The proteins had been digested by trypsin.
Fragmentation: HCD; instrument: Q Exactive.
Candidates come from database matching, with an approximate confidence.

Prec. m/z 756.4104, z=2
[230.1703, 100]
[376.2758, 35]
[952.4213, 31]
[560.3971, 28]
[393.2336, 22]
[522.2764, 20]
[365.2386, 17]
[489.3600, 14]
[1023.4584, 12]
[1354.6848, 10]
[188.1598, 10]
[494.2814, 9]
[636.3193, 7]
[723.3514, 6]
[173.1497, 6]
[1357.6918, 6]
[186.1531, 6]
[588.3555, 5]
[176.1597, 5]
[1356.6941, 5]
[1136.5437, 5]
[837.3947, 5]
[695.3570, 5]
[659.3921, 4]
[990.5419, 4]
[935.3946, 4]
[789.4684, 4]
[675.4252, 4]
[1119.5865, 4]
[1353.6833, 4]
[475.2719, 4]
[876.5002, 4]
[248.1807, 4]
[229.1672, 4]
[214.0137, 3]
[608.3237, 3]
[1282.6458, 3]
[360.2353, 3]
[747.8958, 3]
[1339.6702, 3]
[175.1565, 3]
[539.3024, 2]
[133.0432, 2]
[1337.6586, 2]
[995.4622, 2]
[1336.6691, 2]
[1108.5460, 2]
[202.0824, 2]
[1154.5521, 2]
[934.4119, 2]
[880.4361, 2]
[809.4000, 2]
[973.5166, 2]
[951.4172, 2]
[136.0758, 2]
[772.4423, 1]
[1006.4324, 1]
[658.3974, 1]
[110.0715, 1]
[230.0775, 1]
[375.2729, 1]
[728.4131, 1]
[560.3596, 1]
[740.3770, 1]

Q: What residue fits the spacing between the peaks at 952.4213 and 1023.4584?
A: Subtraction gives 71.0371, which matches the residue mass of alanine (A) (71.0371).

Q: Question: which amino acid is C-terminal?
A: Residue: lysine (K).

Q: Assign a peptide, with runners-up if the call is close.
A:
- [+229.1629]-YENSNDALK[+229.1629]	0.99

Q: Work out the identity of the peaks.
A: 136.0758 [immonium Y] | 202.0824 [internal NS] | 230.0775 [internal ND] | 230.1703 [tag ion] | 365.2386 [a1] | 376.2758 [y1] | 393.2336 [b1] | 489.3600 [y2] | 494.2814 [a2] | 522.2764 [b2] | 560.3971 [y3] | 608.3237 [a3] | 636.3193 [b3] | 658.3974 [y4-NH3] | 675.4252 [y4] | 695.3570 [a4] | 723.3514 [b4] | 747.8958 [precursor-NH3++] | 772.4423 [y5-NH3] | 789.4684 [y5] | 809.4000 [a5] | 837.3947 [b5] | 876.5002 [y6] | 934.4119 [b6-H2O] | 935.3946 [b6-NH3] | 952.4213 [b6] | 973.5166 [y7-NH3] | 990.5419 [y7] | 995.4622 [a7] | 1006.4324 [b7-NH3] | 1023.4584 [b7] | 1108.5460 [a8] | 1119.5865 [y8] | 1136.5437 [b8]